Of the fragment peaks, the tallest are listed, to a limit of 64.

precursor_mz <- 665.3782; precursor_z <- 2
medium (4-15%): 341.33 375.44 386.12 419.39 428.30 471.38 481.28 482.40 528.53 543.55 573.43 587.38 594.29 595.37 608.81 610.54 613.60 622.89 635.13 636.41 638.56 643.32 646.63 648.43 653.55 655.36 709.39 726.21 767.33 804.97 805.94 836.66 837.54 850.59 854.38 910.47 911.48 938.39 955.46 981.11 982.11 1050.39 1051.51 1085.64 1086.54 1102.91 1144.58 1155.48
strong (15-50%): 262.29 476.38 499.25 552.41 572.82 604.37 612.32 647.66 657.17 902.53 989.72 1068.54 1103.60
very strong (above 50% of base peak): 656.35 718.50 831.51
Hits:
1) IINSALNQTLSR (very high, 99%)
Elemental formula: C56H100N18O19
Mass error: +0.5 ppm
Explained intensity: 69%
Cleavages seen: 11 of 11
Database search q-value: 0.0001
Residues whose order the peaks leave open: none
Fragment matches: 262.29 -> y2+; 375.44 -> y3+; 476.38 -> y4+; 604.37 -> y5+; 718.50 -> y6+; 831.51 -> y7+; 902.53 -> y8+; 989.72 -> y9+; 1103.60 -> y10+; 552.41 -> y10++; 608.81 -> y11++; 341.33 -> b3+; 428.30 -> b4+; 499.25 -> b5+; 612.32 -> b6+; 726.21 -> b7+; 854.38 -> b8+; 955.46 -> b9+; 1068.54 -> b10+; 1155.48 -> b11+; 587.38 -> y5-NH3+; 1085.64 -> y10-H2O+; 1086.54 -> y10-NH3+; 481.28 -> b5-H2O+; 594.29 -> b6-H2O+; 709.39 -> b7-NH3+; 836.66 -> b8-H2O+; 837.54 -> b8-NH3+; 938.39 -> b9-NH3+; 1051.51 -> b10-NH3+; 471.38 -> a5+; 656.35 -> precursor-H2O++

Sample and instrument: The study's record names Bathymodiolus thermophilus and Bathymodiolus azoricus. Sample details: material: gill tissue. Cleavage enzyme: trypsin. Fragment tolerance: 0.5 m/z.